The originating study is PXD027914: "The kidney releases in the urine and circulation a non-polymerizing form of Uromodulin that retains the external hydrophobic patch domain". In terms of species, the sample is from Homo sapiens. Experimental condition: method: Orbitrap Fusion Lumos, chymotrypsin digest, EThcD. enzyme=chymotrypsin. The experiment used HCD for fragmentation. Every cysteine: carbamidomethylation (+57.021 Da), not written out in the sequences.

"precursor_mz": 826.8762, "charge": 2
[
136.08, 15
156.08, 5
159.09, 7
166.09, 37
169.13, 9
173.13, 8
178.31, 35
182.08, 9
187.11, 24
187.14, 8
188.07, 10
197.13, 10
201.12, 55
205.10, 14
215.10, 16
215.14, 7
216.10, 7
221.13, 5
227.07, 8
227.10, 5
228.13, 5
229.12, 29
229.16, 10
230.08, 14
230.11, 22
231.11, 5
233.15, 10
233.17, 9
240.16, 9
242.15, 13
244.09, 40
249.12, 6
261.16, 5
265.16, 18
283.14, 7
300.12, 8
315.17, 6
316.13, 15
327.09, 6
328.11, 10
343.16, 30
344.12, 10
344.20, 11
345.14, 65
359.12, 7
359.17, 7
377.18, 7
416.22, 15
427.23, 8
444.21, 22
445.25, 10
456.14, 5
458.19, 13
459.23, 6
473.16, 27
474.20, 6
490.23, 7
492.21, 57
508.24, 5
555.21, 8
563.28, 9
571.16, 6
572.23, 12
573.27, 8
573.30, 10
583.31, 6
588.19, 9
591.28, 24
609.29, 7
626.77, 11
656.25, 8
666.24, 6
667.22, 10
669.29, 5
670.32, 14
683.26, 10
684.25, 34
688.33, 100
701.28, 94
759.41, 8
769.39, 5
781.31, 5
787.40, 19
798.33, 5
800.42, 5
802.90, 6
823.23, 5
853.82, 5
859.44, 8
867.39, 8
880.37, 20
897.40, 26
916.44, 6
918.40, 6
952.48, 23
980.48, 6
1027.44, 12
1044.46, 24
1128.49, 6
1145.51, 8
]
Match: DINDNEPVFTQDVF (firm)
PTMs: none
Theoretical neutral mass: 1651.7366 Da
Mass error: +0.8 ppm
Backbone bonds with an ion: 11 of 13
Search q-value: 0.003
Organism: Homo sapiens
Measured neutral mass: 1651.738 Da
Residues whose order the peaks leave open: D1-I2, Q11-D12
Assignments: y1 166.09 | y2 265.16 | y4 508.24 | y5 609.29 | y8 952.48 | b2 229.12 | b3 343.16 | b4 458.19 | b5 572.23 | b6 701.28 | b7 798.33 | b8 897.40 | b9 1044.46 | b10 1145.51 | y4-H2O 490.23 | y5-H2O 591.28 | b5-NH3 555.21 | b6-H2O 683.26 | b6-NH3 684.25 | b7-NH3 781.31 | b8-NH3 880.37 | b9-NH3 1027.44 | b10-NH3 1128.49 | a2 201.12 | a3 315.17 | internal NDN 344.12 | internal PVF 344.20 | internal TQD 345.14 | internal DNE 359.12 | internal FTQ-H2O 359.17 | internal FTQ 377.18 | internal TQDV 444.21 | internal PVFT 445.25 | internal NDNE 473.16 | internal FTQD 492.21 | internal PVFTQ 573.30 | internal PVFTQD 688.33